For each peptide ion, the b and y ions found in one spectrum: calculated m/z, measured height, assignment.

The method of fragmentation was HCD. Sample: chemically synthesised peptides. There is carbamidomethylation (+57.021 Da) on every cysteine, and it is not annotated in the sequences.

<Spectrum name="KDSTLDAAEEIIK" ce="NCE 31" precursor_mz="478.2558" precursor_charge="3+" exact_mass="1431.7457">
<MZ>147.113 166.084 187.144 244.129 260.197 330.664 331.161 366.182 373.281 432.209 502.324 545.293 587.285 631.366 660.320 702.403 731.357 773.440 888.467 1060.479 1173.563</MZ>
<abundance>100 4 30 27 44 4 13 9 24 46 26 41 3 56 42 56 27 27 15 5 1</abundance>
<ann>"y(1)" "b(3)^2" "y(3)^2" "b(2)" "y(2)" "b(6)^2" "b(3)" "b(7)^2" "y(3)" "b(4)" "y(4)" "b(5)" "b(11)^2" "y(5)" "b(6)" "y(6)" "b(7)" "y(7)" "y(8)" "b(10)" "b(11)"</ann>
</Spectrum>

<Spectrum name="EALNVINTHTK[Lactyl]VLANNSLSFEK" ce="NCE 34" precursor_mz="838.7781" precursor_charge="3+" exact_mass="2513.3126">
<MZ>147.113 201.087 276.155 314.171 423.224 428.214 510.256 527.282 623.340 710.372 824.415 830.439 937.984 938.458 994.526 1009.495 1044.060 1093.564 1122.579 1221.647 1421.763 1522.811 1659.870</MZ>
<abundance>100 100 56 30 38 23 61 19 29 28 32 18 19 68 55 90 18 16 98 55 43 48 13</abundance>
<ann>"y(1)" "b(2)" "y(2)" "b(3)" "y(3)" "b(4)" "y(4)" "b(5)" "y(5)" "y(6)" "y(7)" "y(14)^2" "y(16)^2" "y(8)" "y(17)^2" "y(9)" "y(18)^2" "b(10)" "y(10)" "y(11)" "y(12)" "y(13)" "y(14)"</ann>
</Spectrum>

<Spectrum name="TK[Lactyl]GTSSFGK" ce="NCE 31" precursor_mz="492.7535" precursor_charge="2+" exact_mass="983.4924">
<MZ>147.113 204.134 302.171 317.656 351.203 359.193 419.701 438.235 442.230 460.240 525.267 547.272 626.314 634.304 683.336 781.373 838.394 883.452</MZ>
<abundance>7 19 26 1 10 6 1 6 18 1 8 1 9 1 100 1 1 11</abundance>
<ann>"y(1)" "y(2)" "b(2)" "b(6)^2" "y(3)" "b(3)" "b(8)^2" "y(4)" "y(8)^2" "b(4)" "y(5)" "b(5)" "y(6)" "b(6)" "y(7)" "b(7)" "b(8)" "y(8)"</ann>
</Spectrum>

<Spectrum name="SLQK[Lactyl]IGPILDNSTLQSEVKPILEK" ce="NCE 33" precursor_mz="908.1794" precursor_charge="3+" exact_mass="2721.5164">
<MZ>147.113 201.123 276.155 329.182 389.239 529.298 599.376 642.382 692.906 727.471 793.443 826.540 850.957 907.499 955.582 1012.567 1041.078 1042.614 1097.620 1170.673 1197.678 1283.757 1384.805 1471.837 1585.880 1700.906 1813.991</MZ>
<abundance>17 33 15 83 26 100 95 14 5 29 8 15 8 19 8 25 70 47 15 25 5 18 18 15 15 20 10</abundance>
<ann>"y(1)" "b(2)" "y(2)" "b(3)" "y(3)" "b(4)" "y(5)" "b(5)" "y(12)^2" "y(6)" "y(14)^2" "y(7)" "y(15)^2" "y(16)^2" "y(8)" "y(18)^2" "y(19)^2" "y(9)" "y(20)^2" "y(10)" "y(21)^2" "y(11)" "y(12)" "y(13)" "y(14)" "y(15)" "y(16)"</ann>
</Spectrum>

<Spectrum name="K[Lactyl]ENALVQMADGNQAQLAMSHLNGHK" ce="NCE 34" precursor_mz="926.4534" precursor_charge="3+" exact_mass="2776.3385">
<MZ>147.113 330.166 444.209 455.236 515.246 792.411 923.452 927.954 994.489 1107.573</MZ>
<abundance>34 34 34 16 54 21 16 100 27 16</abundance>
<ann>"y(1)" "b(2)" "b(3)" "y(4)" "b(4)" "y(7)" "y(8)" "b(17)^2" "y(9)" "y(10)"</ann>
</Spectrum>

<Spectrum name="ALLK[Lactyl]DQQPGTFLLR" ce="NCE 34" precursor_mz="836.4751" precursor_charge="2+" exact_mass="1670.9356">
<MZ>175.119 185.128 288.203 298.213 401.287 498.329 548.355 613.356 649.403 687.872 706.425 741.414 803.477 869.473 931.536 1059.595 1174.621 1374.738 1384.747 1487.822</MZ>
<abundance>14 21 5 5 5 4 6 3 2 1 6 2 100 2 19 27 53 21 1 6</abundance>
<ann>"y(1)" "b(2)" "y(2)" "b(3)" "y(3)" "b(4)" "y(4)" "b(5)" "y(5)" "y(11)^2" "y(6)" "b(6)" "y(7)" "b(7)" "y(8)" "y(9)" "y(10)" "y(11)" "b(12)" "y(12)"</ann>
</Spectrum>

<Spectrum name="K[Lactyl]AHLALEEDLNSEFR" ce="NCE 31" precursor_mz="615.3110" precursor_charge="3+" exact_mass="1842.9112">
<MZ>175.119 226.119 269.635 272.160 322.187 353.716 383.198 409.219 418.237 451.230 482.759 522.303 538.262 593.341 626.296 652.305 706.425 835.467 880.416 964.510 1009.458 1079.537 1138.501 1435.706</MZ>
<abundance>53 2 3 12 32 9 3 32 21 13 3 31 23 25 2 100 48 19 26 5 25 34 6 4</abundance>
<ann>"y(1)" "y(3)^2" "y(4)^2" "b(2)" "y(2)" "b(6)^2" "y(6)^2" "b(3)" "b(7)^2" "y(3)" "b(8)^2" "b(4)" "y(4)" "b(5)" "y(10)^2" "y(5)" "b(6)" "b(7)" "y(7)" "b(8)" "y(8)" "b(9)" "y(9)" "y(12)"</ann>
</Spectrum>

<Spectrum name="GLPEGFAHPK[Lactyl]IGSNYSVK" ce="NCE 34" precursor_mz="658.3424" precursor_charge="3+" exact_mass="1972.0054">
<MZ>147.113 171.113 246.181 268.166 333.213 496.277 553.785 582.817 610.320 610.327 651.346 686.865 697.352 754.373 760.399 788.910 853.431 867.457 901.957 1067.573 1106.563 1164.626 1301.685 1372.722</MZ>
<abundance>34 14 16 2 15 6 2 83 4 4 12 2 5 36 3 74 57 35 35 14 2 100 5 2</abundance>
<ann>"y(1)" "b(2)" "y(2)" "b(3)" "y(3)" "y(4)" "b(10)^2" "y(10)^2" "y(5)" "b(11)^2" "y(11)^2" "y(12)^2" "y(6)" "y(7)" "y(13)^2" "y(14)^2" "y(15)^2" "y(8)" "y(16)^2" "y(9)" "b(10)" "y(10)" "y(11)" "y(12)"</ann>
</Spectrum>

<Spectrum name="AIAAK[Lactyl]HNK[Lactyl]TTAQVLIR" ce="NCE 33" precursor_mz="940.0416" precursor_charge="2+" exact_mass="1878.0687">
<MZ>175.119 185.128 256.166 288.203 327.203 401.287 500.355 527.319 628.414 664.378 676.886 699.451 776.944 778.421 800.499 812.462 847.981 901.547 904.523 978.537 1079.584 1101.663 1215.706 1251.669 1352.765 1379.728 1478.796 1552.881 1623.918 1694.955</MZ>
<abundance>32 25 42 7 18 18 9 10 11 15 43 12 20 14 21 12 19 48 4 10 4 47 100 4 82 3 3 13 9 5</abundance>
<ann>"y(1)" "b(2)" "b(3)" "y(2)" "b(4)" "y(3)" "y(4)" "b(5)" "y(5)" "b(6)" "y(11)^2" "y(6)" "y(12)^2" "b(7)" "y(7)" "y(13)^2" "y(14)^2" "y(8)" "y(15)^2" "b(8)" "b(9)" "y(9)" "y(10)" "b(11)" "y(11)" "b(12)" "b(13)" "y(12)" "y(13)" "y(14)"</ann>
</Spectrum>

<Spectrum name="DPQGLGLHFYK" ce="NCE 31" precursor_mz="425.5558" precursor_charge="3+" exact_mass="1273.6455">
<MZ>147.113 213.087 297.655 310.176 341.146 354.197 382.708 398.167 409.711 439.250 457.245 467.761 511.251 531.790 568.273 580.317 594.303 681.357 707.388 764.409 877.493 934.515 965.484 1062.573</MZ>
<abundance>100 41 37 59 14 6 72 6 7 17 51 65 2 11 4 11 54 2 5 65 3 16 2 2</abundance>
<ann>"y(1)" "b(2)" "y(4)^2" "y(2)" "b(3)" "y(5)^2" "y(6)^2" "b(4)" "b(8)^2" "y(7)^2" "y(3)" "y(8)^2" "b(5)" "y(9)^2" "b(6)" "y(10)^2" "y(4)" "b(7)" "y(5)" "y(6)" "y(7)" "y(8)" "b(9)" "y(9)"</ann>
</Spectrum>

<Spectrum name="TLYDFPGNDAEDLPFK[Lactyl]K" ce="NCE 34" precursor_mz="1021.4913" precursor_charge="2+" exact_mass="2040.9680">
<MZ>215.139 347.229 378.202 493.229 591.350 701.846 704.434 775.380 819.461 1019.541 1134.568 1305.632 1402.685</MZ>
<abundance>56 37 7 23 100 10 38 9 14 18 8 14 50</abundance>
<ann>"b(2)" "y(2)" "b(3)" "b(4)" "y(4)" "y(12)^2" "y(5)" "y(13)^2" "y(6)" "y(8)" "y(9)" "y(11)" "y(12)"</ann>
</Spectrum>

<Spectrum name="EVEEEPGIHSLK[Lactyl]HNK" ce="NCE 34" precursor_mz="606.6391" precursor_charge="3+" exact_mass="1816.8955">
<MZ>147.113 229.118 261.156 358.161 398.215 468.257 524.799 553.309 598.331 601.836 666.357 711.415 713.299 730.878 795.400 798.447 883.404 935.506 1048.590 1202.664</MZ>
<abundance>31 13 21 5 17 16 4 10 12 100 8 7 2 5 11 29 7 27 3 11</abundance>
<ann>"y(1)" "b(2)" "y(2)" "b(3)" "y(3)" "y(7)^2" "y(8)^2" "y(9)^2" "y(4)" "y(10)^2" "y(11)^2" "y(5)" "b(6)" "y(12)^2" "y(13)^2" "y(6)" "b(8)" "y(7)" "y(8)" "y(10)"</ann>
</Spectrum>

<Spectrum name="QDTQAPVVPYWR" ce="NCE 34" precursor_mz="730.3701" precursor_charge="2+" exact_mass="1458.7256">
<MZ>175.119 244.093 345.140 361.198 473.199 544.236 621.314 720.383 819.451 916.504 987.541 1115.600 1216.647 1331.674</MZ>
<abundance>32 12 10 2 2 2 40 9 4 100 24 8 8 2</abundance>
<ann>"y(1)" "b(2)" "b(3)" "y(2)" "b(4)" "b(5)" "y(4)" "y(5)" "y(6)" "y(7)" "y(8)" "y(9)" "y(10)" "y(11)"</ann>
</Spectrum>

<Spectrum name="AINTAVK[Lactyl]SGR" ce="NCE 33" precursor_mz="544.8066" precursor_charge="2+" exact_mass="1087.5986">
<MZ>175.119 185.128 232.140 299.171 309.682 319.172 345.201 395.725 400.219 471.256 519.289 618.357 689.394 790.442 904.485 914.494</MZ>
<abundance>12 28 7 9 3 21 2 2 6 2 42 73 68 45 100 1</abundance>
<ann>"y(1)" "b(2)" "y(2)" "b(3)" "y(5)^2" "y(3)" "y(6)^2" "y(7)^2" "b(4)" "b(5)" "y(4)" "y(5)" "y(6)" "y(7)" "y(8)" "b(9)"</ann>
</Spectrum>